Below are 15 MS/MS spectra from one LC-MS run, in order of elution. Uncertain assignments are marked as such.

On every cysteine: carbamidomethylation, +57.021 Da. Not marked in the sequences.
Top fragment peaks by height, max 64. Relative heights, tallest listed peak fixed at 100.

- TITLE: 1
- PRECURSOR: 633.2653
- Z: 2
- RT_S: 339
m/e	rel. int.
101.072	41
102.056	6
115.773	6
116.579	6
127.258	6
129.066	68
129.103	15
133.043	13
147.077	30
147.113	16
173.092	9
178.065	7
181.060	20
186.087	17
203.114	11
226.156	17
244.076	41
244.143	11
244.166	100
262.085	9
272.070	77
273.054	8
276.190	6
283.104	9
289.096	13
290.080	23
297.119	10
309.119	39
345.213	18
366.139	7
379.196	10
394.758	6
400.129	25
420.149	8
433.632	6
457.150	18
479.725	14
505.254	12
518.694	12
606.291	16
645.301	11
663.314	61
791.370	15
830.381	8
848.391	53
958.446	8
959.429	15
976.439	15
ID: ECQGQGTCTPK (99%)
Elemental formula: C48H80N16O20S2
Calculated mass: 1264.5176 Da
Explained intensity: 63%
Source protein: Properdin (LOC106566833, A0A1S3LII4)
Peak annotations: 101.072 = immonium Q, 102.056 = a1, 129.103 = y1-H2O, 133.043 = immonium C(cam), 147.113 = y1, 186.087 = int. QG, 226.156 = y2-H2O, 244.166 = y2, 262.085 = a2, 272.070 = b2-H2O, 289.096 = int. CQ, 290.080 = b2, 345.213 = y3, 400.129 = b3-H2O, 457.150 = b4-H2O, 479.725 = y9-H2O++, 606.291 = y5, 645.301 = y6-H2O, 663.314 = y6, 791.370 = y7, 830.381 = y8-H2O, 848.391 = y8, 958.446 = y9-H2O, 959.429 = y9-NH3

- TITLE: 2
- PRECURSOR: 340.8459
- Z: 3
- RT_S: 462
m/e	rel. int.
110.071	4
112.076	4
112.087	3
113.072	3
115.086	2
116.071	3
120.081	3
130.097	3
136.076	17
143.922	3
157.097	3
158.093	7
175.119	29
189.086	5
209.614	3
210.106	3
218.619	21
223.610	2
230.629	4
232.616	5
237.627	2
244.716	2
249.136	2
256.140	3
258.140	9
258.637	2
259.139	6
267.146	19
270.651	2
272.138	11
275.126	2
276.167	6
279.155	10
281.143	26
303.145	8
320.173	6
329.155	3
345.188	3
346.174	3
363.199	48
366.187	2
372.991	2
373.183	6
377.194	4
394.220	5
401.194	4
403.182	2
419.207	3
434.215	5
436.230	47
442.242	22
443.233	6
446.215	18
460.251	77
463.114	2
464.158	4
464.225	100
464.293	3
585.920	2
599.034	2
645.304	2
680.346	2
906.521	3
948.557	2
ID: YRGSPPSTR (99%)
Elemental formula: C43H69N15O14
Calculated mass: 1019.5148 Da
Explained intensity: 76%
Source protein: Ribonuclease-like 3 (LOC106604501, A0A1S3RS25)
Peak annotations: 112.087 = immonium R-NH3, 136.076 = immonium Y, 158.093 = y1-NH3, 175.119 = y1, 189.086 = int. ST, 223.610 = b4-H2O++, 230.629 = y4++, 232.616 = b4++, 259.139 = y2-NH3, 272.138 = b5-H2O++, 276.167 = y2, 279.155 = y5++, 281.143 = b5++, 303.145 = b2-NH3, 320.173 = b2, 345.188 = y3-H2O, 346.174 = y3-NH3, 363.199 = y3, 373.183 = b7++, 377.194 = b3, 436.230 = a4, 442.242 = y4-H2O, 446.215 = b4-H2O, 460.251 = y4, 464.225 = b4

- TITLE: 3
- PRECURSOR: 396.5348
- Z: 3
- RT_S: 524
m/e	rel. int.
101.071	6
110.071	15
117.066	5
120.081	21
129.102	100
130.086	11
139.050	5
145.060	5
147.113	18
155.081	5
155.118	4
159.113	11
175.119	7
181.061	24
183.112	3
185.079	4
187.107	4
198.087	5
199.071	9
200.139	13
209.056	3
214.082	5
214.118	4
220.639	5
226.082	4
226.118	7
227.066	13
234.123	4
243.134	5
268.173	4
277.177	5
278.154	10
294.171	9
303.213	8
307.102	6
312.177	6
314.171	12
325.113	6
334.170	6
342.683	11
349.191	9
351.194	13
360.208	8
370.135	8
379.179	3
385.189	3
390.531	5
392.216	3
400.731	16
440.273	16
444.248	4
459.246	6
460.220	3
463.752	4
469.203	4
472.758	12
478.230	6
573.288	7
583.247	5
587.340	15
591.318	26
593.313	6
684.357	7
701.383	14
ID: QDGSVNFHRK (99%)
Elemental formula: C50H78N18O16
Calculated mass: 1186.5843 Da
Explained intensity: 62%
Peak annotations: 101.071 = a1, 110.071 = immonium H, 117.066 = int. GS-CO, 120.081 = immonium F, 129.102 = y1-H2O, 130.086 = y1-NH3, 145.060 = int. GS, 147.113 = y1, 159.113 = int. SV-CO, 187.107 = int. SV, 214.118 = int. VN, 220.639 = y3++, 226.082 = b2-H2O, 227.066 = b2-NH3, 294.171 = y4++, 303.213 = y2, 342.683 = y5-NH3++, 351.194 = y5++, 370.135 = b4-H2O, 390.531 = p-H2O+++, 392.216 = y6-NH3++, 400.731 = y6++, 440.273 = y3, 444.248 = y7++, 463.752 = y8-H2O++, 469.203 = b5-H2O, 472.758 = y8++, 583.247 = b6-H2O, 587.340 = y4, 684.357 = y5-NH3, 701.383 = y5

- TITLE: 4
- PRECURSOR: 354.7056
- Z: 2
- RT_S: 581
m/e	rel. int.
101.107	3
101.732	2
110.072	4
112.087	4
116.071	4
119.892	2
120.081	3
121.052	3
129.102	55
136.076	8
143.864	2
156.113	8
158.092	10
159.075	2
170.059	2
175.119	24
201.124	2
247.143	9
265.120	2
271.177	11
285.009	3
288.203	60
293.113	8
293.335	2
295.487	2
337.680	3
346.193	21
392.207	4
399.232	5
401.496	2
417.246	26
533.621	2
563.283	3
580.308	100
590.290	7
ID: KGASAFK (60%)
Peak annotations: 101.107 = a1, 120.081 = immonium F, 129.102 = y1-H2O, 346.193 = p-NH3++, 563.283 = y6-NH3, 580.308 = y6

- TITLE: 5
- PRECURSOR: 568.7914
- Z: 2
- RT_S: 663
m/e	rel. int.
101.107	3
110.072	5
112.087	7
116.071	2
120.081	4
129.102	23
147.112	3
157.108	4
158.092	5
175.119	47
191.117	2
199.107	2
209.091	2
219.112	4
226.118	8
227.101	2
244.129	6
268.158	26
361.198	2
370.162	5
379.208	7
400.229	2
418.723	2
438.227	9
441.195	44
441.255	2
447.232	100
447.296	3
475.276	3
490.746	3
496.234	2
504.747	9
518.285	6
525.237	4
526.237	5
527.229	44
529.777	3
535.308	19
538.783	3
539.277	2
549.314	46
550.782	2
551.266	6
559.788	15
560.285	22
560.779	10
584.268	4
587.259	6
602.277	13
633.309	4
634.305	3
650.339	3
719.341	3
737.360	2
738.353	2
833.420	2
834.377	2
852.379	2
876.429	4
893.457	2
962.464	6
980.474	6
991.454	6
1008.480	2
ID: KDGSVDFGRR (99%)
Elemental formula: C47H77N17O16
Calculated mass: 1135.5734 Da
Explained intensity: 52%
Source protein: Fibrinogen beta chain (LOC106578170, A0A1S3NAJ7)
Peak annotations: 101.107 = a1, 112.087 = immonium R-NH3, 120.081 = immonium F, 157.108 = y1-H2O, 158.092 = y1-NH3, 175.119 = y1, 226.118 = b2-H2O, 227.101 = b2-NH3, 244.129 = b2, 361.198 = int. FGR, 418.723 = y7++, 438.227 = y8-H2O++, 447.232 = y8++, 496.234 = y9-NH3++, 504.747 = y9++, 518.285 = y4-NH3, 535.308 = y4, 559.788 = p-H2O++, 560.285 = p-NH3++, 584.268 = b6-H2O, 602.277 = b6, 633.309 = y5-NH3, 650.339 = y5, 876.429 = y8-NH3, 893.457 = y8, 962.464 = b9, 991.454 = y9-NH3, 1008.480 = y9

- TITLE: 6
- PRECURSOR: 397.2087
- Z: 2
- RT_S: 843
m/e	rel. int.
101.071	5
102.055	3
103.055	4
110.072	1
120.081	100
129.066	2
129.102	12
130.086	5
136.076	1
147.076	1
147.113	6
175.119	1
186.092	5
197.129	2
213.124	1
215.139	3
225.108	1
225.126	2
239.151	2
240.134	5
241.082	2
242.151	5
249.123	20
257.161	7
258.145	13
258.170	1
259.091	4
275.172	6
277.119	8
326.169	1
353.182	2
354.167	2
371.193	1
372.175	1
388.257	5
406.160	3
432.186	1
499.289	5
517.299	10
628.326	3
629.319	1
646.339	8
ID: FEEGALK (95%)
Elemental formula: C36H56N8O12
Calculated mass: 792.4018 Da
Explained intensity: 76%
Source protein: snRNA-activating protein complex subunit 5 (snapc5, A0A1S3PDZ2)
Peak annotations: 101.071 = int. GA-CO, 102.055 = immonium E, 120.081 = immonium F, 129.066 = int. GA, 129.102 = y1-H2O, 130.086 = y1-NH3, 147.113 = y1, 241.082 = int. EE-H2O, 242.151 = int. GAL, 249.123 = a2, 259.091 = int. EE, 277.119 = b2, 371.193 = int. EGAL, 388.257 = y4, 406.160 = b3, 499.289 = y5-H2O, 517.299 = y5, 628.326 = y6-H2O, 629.319 = y6-NH3, 646.339 = y6

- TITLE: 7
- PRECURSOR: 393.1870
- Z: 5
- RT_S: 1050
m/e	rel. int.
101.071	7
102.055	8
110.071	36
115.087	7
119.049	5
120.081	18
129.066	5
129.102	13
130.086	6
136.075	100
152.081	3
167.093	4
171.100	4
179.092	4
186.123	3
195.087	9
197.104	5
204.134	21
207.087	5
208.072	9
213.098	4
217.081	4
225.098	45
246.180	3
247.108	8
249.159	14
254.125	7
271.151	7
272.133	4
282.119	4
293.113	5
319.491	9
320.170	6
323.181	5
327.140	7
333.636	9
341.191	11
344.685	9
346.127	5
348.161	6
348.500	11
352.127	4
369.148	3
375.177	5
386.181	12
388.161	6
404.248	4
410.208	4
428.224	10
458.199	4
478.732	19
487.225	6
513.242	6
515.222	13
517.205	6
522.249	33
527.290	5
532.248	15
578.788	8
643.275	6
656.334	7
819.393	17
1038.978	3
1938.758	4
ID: NRDEQYISHYEVSHGK (99%)
Elemental formula: C84H124N26O29
Calculated mass: 1960.9028 Da
Explained intensity: 75%
Source protein: Complement C4 (LOC106573398, A0ABM3EVL7)
Peak annotations: 101.071 = immonium Q, 102.055 = immonium E, 110.071 = immonium H, 129.102 = y1-H2O, 130.086 = y1-NH3, 136.075 = immonium Y, 167.093 = int. HG-CO, 171.100 = y3++, 186.123 = y2-H2O, 195.087 = int. HG, 197.104 = int. SH-CO, 204.134 = y2, 207.087 = int. SH-H2O, 225.098 = int. SH, 254.125 = b2-NH3, 271.151 = b2, 272.133 = int. RD, 282.119 = int. SHG, 293.113 = int. YE, 319.491 = y8+++, 323.181 = y3-H2O, 341.191 = y3, 348.500 = y9+++, 369.148 = b3-NH3, 386.181 = b3, 388.161 = int. SHY, 410.208 = y7++, 428.224 = y4, 478.732 = y8++, 487.225 = a4, 513.242 = y9-H2O++, 515.222 = b4, 517.205 = int. SHYE, 522.249 = y9++, 527.290 = y5, 578.788 = y10++, 643.275 = b5, 656.334 = y6, 819.393 = y7

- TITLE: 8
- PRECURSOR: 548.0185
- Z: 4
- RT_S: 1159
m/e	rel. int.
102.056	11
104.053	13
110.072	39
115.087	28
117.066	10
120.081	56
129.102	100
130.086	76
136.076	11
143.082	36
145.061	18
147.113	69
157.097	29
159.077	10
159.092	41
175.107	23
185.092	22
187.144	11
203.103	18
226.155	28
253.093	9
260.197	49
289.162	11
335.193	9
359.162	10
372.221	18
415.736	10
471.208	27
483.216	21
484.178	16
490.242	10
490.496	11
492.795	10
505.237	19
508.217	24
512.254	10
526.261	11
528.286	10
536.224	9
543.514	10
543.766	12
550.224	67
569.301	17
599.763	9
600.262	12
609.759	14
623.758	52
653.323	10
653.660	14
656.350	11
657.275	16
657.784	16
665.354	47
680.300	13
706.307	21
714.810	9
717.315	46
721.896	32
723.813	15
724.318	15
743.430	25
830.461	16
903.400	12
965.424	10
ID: SGSHDSRDQEFISPKEEIK (99%)
Elemental formula: C92H145N27O35
Calculated mass: 2188.0396 Da
Explained intensity: 62%
Source protein: LOW QUALITY PROTEIN: complement factor I (cfi, A0ABM3EF61)
Peak annotations: 102.056 = immonium E, 110.072 = immonium H, 117.066 = a2, 120.081 = immonium F, 129.102 = y1-H2O, 130.086 = y1-NH3, 145.061 = b2, 147.113 = y1, 157.097 = int. SP-CO, 185.092 = int. SP, 226.155 = int. PK, 253.093 = int. HD, 260.197 = y2, 372.221 = y6++, 415.736 = y7++, 484.178 = b5, 526.261 = y18++++, 543.514 = p-H2O++++, 543.766 = p-NH3++++, 550.224 = b10++, 569.301 = y14+++, 623.758 = b11++, 653.323 = y16+++, 653.660 = y16+++ iso1, 665.354 = y11-H2O++, 680.300 = b12++, 714.810 = b13-H2O++, 723.813 = b13++, 724.318 = b13++ iso1, 743.430 = y6, 830.461 = y7, 965.424 = b17++
Probable co-eluting peptide: AASPDGTHWPDSENR (3+, m/z 547.24): 143.082 = b2, 289.162 = y2, 505.237 = y4, 600.262 = b7, 717.315 = y6, 903.400 = y7

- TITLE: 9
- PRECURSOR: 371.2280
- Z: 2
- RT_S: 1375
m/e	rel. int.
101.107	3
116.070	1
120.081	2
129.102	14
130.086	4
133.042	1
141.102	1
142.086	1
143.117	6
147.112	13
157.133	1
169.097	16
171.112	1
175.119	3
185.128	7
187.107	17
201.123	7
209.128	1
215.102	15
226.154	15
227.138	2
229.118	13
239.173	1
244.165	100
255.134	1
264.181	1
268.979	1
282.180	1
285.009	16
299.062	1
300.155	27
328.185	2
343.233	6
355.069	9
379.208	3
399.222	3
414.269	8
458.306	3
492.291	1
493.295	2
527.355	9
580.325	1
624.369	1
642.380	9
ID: VDIAVPK (99%)
Elemental formula: C34H60N8O10
Calculated mass: 740.4432 Da
Explained intensity: 81%
Source protein: Apolipoprotein B-100 (LOC106571178, A0A1S3M854)
Peak annotations: 101.107 = immonium K, 129.102 = y1-H2O, 130.086 = y1-NH3, 143.117 = int. AV-CO, 147.112 = y1, 157.133 = int. IA-CO, 171.112 = int. AV, 185.128 = int. IA, 187.107 = a2, 201.123 = int. DI-CO, 215.102 = b2, 226.154 = y2-H2O, 227.138 = y2-NH3, 229.118 = int. DI, 244.165 = y2, 264.181 = y5++, 300.155 = int. DIA, 328.185 = b3, 343.233 = y3, 399.222 = b4, 414.269 = y4, 527.355 = y5, 624.369 = y6-H2O, 642.380 = y6

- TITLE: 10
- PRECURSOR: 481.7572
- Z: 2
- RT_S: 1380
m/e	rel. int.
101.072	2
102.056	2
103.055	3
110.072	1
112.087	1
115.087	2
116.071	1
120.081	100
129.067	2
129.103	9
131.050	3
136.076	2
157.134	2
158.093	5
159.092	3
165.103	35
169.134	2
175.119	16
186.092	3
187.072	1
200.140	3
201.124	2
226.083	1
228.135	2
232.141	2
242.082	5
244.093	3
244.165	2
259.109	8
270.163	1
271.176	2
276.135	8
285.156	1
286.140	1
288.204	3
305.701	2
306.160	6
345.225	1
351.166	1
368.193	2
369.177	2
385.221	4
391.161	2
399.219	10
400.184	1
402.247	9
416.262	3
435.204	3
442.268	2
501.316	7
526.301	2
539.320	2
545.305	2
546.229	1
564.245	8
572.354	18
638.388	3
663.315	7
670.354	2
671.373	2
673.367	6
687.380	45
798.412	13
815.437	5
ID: FQDAVNLR (99%)
Elemental formula: C42H67N13O13
Calculated mass: 961.4981 Da
Explained intensity: 66%
Source protein: ATP-dependent 6-phosphofructokinase (pfkmb, A0A1S3LCK1)
Peak annotations: 101.072 = immonium Q, 112.087 = immonium R-NH3, 120.081 = immonium F, 158.093 = y1-NH3, 175.119 = y1, 187.072 = int. DA, 200.140 = int. NL-CO, 228.135 = int. NL, 244.093 = int. QD, 259.109 = b2-NH3, 271.176 = y2-NH3, 276.135 = b2, 285.156 = int. AVN, 286.140 = int. DAV, 288.204 = y2, 385.221 = y3-NH3, 391.161 = b3, 399.219 = y7-H2O++, 400.184 = int. DAVN, 402.247 = y3, 501.316 = y4, 572.354 = y5, 670.354 = y6-NH3, 687.380 = y6, 798.412 = y7-NH3, 815.437 = y7

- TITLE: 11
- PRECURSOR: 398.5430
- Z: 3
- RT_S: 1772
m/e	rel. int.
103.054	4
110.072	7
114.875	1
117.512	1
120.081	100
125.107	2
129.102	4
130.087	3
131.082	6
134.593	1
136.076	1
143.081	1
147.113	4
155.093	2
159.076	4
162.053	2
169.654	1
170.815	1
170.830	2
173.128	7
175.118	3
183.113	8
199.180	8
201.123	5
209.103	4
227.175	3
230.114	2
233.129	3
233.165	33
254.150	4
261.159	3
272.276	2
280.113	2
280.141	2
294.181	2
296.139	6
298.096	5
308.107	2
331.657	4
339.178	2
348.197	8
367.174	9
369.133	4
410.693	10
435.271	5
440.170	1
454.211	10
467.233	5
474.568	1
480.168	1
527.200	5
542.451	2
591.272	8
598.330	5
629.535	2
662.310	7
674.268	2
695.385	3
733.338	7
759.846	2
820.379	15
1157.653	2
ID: FILSAAHCFK (99%)
Elemental formula: C56H84N14O13S
Calculated mass: 1192.6063 Da
Explained intensity: 81%
Source protein: C3/C5 convertase (LOC106602980, A0A1S3RH23)
Peak annotations: 110.072 = immonium H, 120.081 = immonium F, 129.102 = y1-H2O, 130.087 = y1-NH3, 131.082 = int. SA-CO, 143.081 = int. AA, 147.113 = y1, 159.076 = int. SA, 173.128 = int. LS-CO, 183.113 = int. LS-H2O, 199.180 = int. IL-CO, 201.123 = int. LS, 209.103 = int. AH, 227.175 = int. IL, 230.114 = int. SAA, 233.165 = a2, 261.159 = b2, 280.113 = int. CF-CO, 280.141 = int. AAH, 294.181 = y2, 296.139 = y4++, 298.096 = int. HC, 308.107 = int. CF, 331.657 = y5++, 367.174 = y6++, 369.133 = int. AHC, 410.693 = y7++, 440.170 = int. AAHC, 454.211 = y3, 467.233 = y8++, 591.272 = y4, 662.310 = y5, 733.338 = y6, 820.379 = y7

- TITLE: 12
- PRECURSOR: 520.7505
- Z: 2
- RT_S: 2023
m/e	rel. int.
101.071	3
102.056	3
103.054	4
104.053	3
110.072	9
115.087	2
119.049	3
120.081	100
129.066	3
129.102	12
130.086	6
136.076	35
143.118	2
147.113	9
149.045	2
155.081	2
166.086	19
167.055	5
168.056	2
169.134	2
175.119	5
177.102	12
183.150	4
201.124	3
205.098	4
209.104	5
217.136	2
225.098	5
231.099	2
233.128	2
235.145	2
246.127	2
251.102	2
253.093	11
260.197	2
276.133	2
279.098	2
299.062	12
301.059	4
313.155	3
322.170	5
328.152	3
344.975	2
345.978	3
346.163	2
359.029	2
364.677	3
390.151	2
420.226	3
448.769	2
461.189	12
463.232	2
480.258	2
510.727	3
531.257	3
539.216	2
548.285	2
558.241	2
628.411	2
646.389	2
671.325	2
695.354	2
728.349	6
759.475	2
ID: AHHDPIGFF (99%)
Elemental formula: C50H65N13O12
Calculated mass: 1039.4876 Da
Explained intensity: 53%
Source protein: Cystatin-B (CYTB, B5XDV8)
Peak annotations: 110.072 = immonium H, 120.081 = immonium F, 166.086 = y1, 177.102 = int. GF-CO, 205.098 = int. GF, 209.104 = b2, 225.098 = int. HD-CO, 231.099 = b4++, 253.093 = int. HD, 313.155 = y2, 328.152 = b3-H2O, 346.163 = b3, 364.677 = b7++, 390.151 = int. HHD, 461.189 = b4, 463.232 = int. HDPI, 558.241 = b5, 671.325 = b6, 728.349 = b7

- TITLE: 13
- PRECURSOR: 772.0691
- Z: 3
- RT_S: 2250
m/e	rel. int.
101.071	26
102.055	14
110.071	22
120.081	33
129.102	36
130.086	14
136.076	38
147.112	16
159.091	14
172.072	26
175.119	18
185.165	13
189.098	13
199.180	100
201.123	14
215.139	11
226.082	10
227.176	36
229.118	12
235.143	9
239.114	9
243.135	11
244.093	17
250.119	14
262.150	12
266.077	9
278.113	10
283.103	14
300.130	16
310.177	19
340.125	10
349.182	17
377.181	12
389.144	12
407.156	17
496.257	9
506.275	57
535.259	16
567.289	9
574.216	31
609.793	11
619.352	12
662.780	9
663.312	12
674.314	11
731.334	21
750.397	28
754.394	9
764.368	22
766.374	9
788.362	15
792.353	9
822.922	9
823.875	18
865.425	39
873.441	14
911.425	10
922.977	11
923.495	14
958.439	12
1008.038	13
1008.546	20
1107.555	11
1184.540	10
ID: NGQGLVTHSLTVNKDMIPSFR (99%)
Elemental formula: C100H164N30O31S
Calculated mass: 2313.1899 Da
Explained intensity: 35%
Source protein: Complement C3 isoform X1 (LOC106564830, A0A1S3L7F1)
Peak annotations: 101.071 = immonium Q, 110.071 = immonium H, 120.081 = immonium F, 172.072 = b2, 175.119 = y1, 283.103 = b3-NH3, 300.130 = b3, 310.177 = y5++, 340.125 = b4-NH3, 506.275 = y4, 619.352 = y5, 750.397 = y6, 754.394 = y13++, 822.922 = y14++, 865.425 = y7, 873.441 = y15++, 922.977 = y16++, 1008.038 = y18++, 1008.546 = y18++ iso1, 1107.555 = y9

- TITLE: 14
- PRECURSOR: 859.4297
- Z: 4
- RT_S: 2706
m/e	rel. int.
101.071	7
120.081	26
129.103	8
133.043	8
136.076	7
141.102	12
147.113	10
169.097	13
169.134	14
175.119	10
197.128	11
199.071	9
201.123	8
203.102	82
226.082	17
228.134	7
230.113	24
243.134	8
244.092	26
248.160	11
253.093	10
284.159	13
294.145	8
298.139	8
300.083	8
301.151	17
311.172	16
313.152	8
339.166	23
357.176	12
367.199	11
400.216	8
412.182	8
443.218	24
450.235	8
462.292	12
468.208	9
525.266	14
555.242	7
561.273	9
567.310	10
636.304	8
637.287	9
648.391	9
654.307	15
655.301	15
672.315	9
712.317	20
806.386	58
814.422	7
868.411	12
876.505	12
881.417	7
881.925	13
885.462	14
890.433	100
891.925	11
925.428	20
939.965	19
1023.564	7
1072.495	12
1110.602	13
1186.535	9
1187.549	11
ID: ENLESVPVSTTVTQAVPAPTNLNFGGVGPDHMR (90%)
Elemental formula: C148H236N42O50S
Calculated mass: 3433.6936 Da
Explained intensity: 77%
Source protein: Fibronectin (LOC106593628, A0ABM3D590)
Peak annotations: 101.071 = immonium Q, 120.081 = immonium F, 141.102 = int. PA-CO, 169.097 = int. PA, 169.134 = int. VP-CO, 175.119 = y1, 197.128 = int. VP, 201.123 = int. TV, 203.102 = int. TT, 226.082 = b2-H2O, 228.134 = int. NL, 230.113 = int. TQ, 243.134 = int. LE, 244.092 = b2, 253.093 = int. DH, 284.159 = int. SVP, 301.151 = int. TQA, 311.172 = int. GVGP, 313.152 = int. PTN, 339.166 = b3-H2O, 357.176 = b3, 367.199 = int. PAPT, 400.216 = int. VTQA, 443.218 = y3, 468.208 = b4-H2O, 555.242 = b5-H2O, 637.287 = y5-H2O, 654.307 = b6-H2O, 655.301 = y5, 672.315 = b6, 712.317 = y6, 806.386 = y15++, 868.411 = y8, 881.417 = y17-H2O++, 881.925 = y17-NH3++, 890.433 = y17++, 925.428 = y9, 939.965 = y18++, 1072.495 = y10, 1186.535 = y11, 1187.549 = y11 iso1

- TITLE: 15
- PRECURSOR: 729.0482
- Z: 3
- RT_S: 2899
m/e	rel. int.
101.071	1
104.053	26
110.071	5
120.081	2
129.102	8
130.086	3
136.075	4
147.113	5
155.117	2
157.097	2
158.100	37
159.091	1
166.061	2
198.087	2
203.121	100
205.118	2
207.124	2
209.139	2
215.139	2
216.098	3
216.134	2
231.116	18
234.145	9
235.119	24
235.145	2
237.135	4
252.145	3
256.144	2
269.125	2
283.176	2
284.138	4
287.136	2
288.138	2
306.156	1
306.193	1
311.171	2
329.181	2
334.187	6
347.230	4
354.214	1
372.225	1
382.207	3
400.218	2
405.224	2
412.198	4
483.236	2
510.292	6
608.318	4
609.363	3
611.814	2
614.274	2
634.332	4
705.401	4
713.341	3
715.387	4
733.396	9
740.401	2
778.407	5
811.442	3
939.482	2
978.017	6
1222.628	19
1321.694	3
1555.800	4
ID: MVGGTLAPHVPWQAMVYLSK (99%)
Elemental formula: C101H157N25O25S2
Calculated mass: 2184.1224 Da
Explained intensity: 77%
Peak annotations: 101.071 = immonium Q, 104.053 = immonium M, 110.071 = immonium H, 129.102 = y1-H2O, 130.086 = y1-NH3, 136.075 = immonium Y, 147.113 = y1, 157.097 = int. VG, 159.091 = immonium W, 198.087 = int. GGT-H2O, 203.121 = a2, 207.124 = int. PH-CO, 209.139 = int. HV-CO, 215.139 = int. TL, 216.098 = int. GGT, 216.134 = y2-H2O, 231.116 = b2, 234.145 = y2, 235.119 = int. PH, 237.135 = int. HV, 256.144 = int. PW-CO, 284.138 = int. PW, 288.138 = b3, 306.156 = int. APH, 329.181 = int. GGTL, 334.187 = int. PHV, 347.230 = y3, 405.224 = int. APHV, 412.198 = int. PWQ, 483.236 = int. PWQA, 510.292 = y4, 609.363 = y5, 611.814 = y10++, 614.274 = int. PWQAM, 713.341 = int. PWQAMV, 740.401 = y6, 778.407 = y13++, 811.442 = y7, 978.017 = y18++, 1222.628 = y10, 1321.694 = y11, 1555.800 = y13

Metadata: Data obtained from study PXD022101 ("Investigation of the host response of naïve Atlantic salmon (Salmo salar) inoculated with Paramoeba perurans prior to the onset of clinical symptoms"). Taxonomy: Salmo salar. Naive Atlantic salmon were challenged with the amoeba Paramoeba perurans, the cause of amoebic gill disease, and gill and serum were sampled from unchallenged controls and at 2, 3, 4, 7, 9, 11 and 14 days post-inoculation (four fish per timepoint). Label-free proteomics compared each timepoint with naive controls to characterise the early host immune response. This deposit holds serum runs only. The sample: material: blood serum. For digestion, trypsin was used. Instrument used: Q Exactive. Fragmentation used: HCD.